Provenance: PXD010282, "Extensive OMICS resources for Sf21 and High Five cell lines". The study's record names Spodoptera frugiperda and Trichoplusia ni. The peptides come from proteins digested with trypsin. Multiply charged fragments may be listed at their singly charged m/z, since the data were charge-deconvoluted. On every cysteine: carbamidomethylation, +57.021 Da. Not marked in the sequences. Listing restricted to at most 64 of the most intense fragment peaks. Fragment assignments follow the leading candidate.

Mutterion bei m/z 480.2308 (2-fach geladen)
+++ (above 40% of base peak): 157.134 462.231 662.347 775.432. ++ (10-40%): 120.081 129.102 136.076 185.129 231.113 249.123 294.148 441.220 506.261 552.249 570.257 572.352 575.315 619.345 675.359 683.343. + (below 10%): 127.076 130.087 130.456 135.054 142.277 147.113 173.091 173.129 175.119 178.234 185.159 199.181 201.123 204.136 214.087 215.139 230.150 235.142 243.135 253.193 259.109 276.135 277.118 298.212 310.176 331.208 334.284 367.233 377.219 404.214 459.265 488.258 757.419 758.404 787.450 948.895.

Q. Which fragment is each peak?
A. 120.081 immonium F, 129.102 y1-H2O, 130.087 y1-NH3, 147.113 y1, 230.150 y2-CH4SO, 249.123 a2, 259.109 b2-H2O, 277.118 b2, 294.148 y2, 377.219 y3-CH4SO, 441.220 y3, 506.261 y4-CH4SO, 552.249 y4-H2O, 570.257 y4, 619.345 y5-CH4SO, 683.343 y5

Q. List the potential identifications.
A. EFIEFM[+15.9949]K, 99%